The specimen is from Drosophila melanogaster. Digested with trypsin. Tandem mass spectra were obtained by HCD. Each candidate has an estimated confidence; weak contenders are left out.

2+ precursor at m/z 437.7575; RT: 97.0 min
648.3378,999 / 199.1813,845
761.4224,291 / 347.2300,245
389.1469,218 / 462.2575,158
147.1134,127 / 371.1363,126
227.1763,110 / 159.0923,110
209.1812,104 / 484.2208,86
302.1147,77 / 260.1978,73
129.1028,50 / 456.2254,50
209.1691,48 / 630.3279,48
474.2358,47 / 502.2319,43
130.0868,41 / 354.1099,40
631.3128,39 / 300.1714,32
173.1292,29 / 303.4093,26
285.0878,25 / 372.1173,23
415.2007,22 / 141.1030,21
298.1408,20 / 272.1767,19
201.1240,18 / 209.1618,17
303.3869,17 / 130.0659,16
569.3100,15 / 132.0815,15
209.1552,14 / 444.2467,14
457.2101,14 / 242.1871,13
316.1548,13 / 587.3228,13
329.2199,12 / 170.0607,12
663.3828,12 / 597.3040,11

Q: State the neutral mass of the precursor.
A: 873.500 Da, found by subtracting 1.00728 from the m/z and multiplying the difference by 2.

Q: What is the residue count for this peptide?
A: Residue count: 7.

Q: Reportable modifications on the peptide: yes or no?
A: No.

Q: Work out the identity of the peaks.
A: y5 at 648.3378, a2 at 199.1813, y6 at 761.4224, y3 at 347.2300, WDS internal at 389.1469, y4 at 462.2575, y1 at 147.1134, WDS-H2O internal at 371.1363, b2 at 227.1763, imm. W at 159.0923, WD internal at 302.1147, y2 at 260.1978, y1-H2O at 129.1028, y5-H2O at 630.3279, IWDS internal at 502.2319, y1-NH3 at 130.0868, y5-NH3 at 631.3128, IW internal at 300.1714, SI-CO internal at 173.1292, IWD internal at 415.2007, IW-CO internal at 272.1767, SI internal at 201.1240, y4-H2O at 444.2467, y2-H2O at 242.1871, y3-H2O at 329.2199, b5-H2O at 597.3040

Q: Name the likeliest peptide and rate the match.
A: IIWDSIK
Assignment confidence: very high, 99%

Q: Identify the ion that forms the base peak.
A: The identity of the m/z 648.3378 peak is y5: the last 5 residues (WDSIK), charge 1+.

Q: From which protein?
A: Isocitrate dehydrogenase [NADP] (Idh, B7Z0E0), residues 84 to 90 (shared; other genes: 1).

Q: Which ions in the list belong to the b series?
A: b2.

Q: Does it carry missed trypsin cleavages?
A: Missed sites: 0.